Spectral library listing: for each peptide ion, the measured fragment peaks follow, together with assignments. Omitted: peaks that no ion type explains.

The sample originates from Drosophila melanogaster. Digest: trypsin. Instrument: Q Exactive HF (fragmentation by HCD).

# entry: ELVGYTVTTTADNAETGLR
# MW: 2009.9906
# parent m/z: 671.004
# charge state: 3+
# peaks
145.098;52 "int. TA-CO"
157.098;96 "int. VG"
171.113;99 "int. GL"
173.092;91 "int. TA"
173.128;156 "int. TV-CO"
175.120;334 "y1"
185.092;163 "int. TT-H2O"
201.124;276 "int. TV"
203.102;79 "int. TT"
215.139;1000 "a2"
225.124;217 "b2-H2O"
243.134;468 "b2"
288.120;45 "int. TAD"
324.192;277 "b3-H2O"
342.203;108 "b3"
345.225;210 "y3"
381.212;298 "b4-H2O"
421.207;84 "int. VGYT"
446.272;718 "y4"
544.276;90 "b5-H2O"
557.304;98 "y5-H2O"
575.316;718 "y5"
645.325;155 "b6-H2O"
646.352;547 "y6"
663.340;117 "b6"
743.371;122 "y7-NH3"
744.390;50 "b7-H2O"
760.397;715 "y7"
858.391;182 "y8-NH3"
875.422;961 "y8"
928.461;89 "y9-H2O"
929.434;160 "y9-NH3"
946.461;688 "y9"
1030.488;129 "y10-NH3"
1047.510;414 "y10"
1131.530;93 "y11-NH3"
1148.553;239 "y11"
1232.575;113 "y12-NH3"
1249.608;265 "y12"
Certainty: almost certain

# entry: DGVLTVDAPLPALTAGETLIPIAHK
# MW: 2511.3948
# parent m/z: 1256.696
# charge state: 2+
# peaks
267.149;167 "y2-NH3"
272.124;375 "b3"
282.181;61 "int. APL"
429.238;58 "int. LTVD"
468.243;157 "b5-H2O"
486.259;85 "b5"
565.348;864 "y5"
567.316;173 "b6-H2O"
753.376;171 "b8-H2O"
771.390;79 "b8"
892.577;65 "y8"
1064.606;69 "y21^2"
1078.618;81 "y10"
1149.667;81 "y11"
1250.703;164 "y12"
1363.784;87 "y13"
1513.873;57 "y15-H2O"
1531.886;738 "y15"
1724.004;61 "y17-H2O"
1742.022;1000 "y17"
1813.057;244 "y18"
1928.081;261 "y19"
Certainty: highly likely